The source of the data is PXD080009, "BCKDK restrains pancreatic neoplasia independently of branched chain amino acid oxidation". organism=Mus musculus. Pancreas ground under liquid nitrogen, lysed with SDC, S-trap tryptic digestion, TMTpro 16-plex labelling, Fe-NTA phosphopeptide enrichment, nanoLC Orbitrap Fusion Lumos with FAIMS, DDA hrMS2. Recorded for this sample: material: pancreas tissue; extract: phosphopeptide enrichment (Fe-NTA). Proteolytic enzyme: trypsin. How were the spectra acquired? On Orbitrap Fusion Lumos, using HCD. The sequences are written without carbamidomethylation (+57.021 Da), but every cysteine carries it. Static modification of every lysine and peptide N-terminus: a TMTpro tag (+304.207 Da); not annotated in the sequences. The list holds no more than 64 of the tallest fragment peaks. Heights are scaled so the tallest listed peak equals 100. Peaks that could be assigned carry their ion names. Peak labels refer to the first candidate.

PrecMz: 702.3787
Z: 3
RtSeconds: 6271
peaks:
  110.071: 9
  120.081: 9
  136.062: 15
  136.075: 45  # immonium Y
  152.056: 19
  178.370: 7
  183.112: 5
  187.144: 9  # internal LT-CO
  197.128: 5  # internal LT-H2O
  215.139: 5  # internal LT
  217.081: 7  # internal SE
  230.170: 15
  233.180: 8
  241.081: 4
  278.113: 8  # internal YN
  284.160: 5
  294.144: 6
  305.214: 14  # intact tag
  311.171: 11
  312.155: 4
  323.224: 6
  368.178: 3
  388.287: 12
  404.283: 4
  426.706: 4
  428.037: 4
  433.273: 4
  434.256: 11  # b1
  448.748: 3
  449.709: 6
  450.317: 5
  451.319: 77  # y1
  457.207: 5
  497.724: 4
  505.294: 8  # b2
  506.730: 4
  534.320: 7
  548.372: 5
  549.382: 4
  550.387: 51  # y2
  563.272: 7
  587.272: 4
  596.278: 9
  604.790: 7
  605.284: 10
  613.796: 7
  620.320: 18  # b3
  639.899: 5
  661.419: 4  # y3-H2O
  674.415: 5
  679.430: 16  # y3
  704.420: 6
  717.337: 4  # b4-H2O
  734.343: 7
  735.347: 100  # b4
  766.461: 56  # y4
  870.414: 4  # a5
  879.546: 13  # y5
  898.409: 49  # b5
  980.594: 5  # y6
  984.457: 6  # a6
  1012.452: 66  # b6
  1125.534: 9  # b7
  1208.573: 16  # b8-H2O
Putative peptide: EADDYNLTISEVK, 99%
Share of listed intensity explained: 70%
Bond coverage: 12 of 12
Source protein: Mucin-1 (Muc1, Q02496)
Residues: 503-515
Observed mass: 2104.114 Da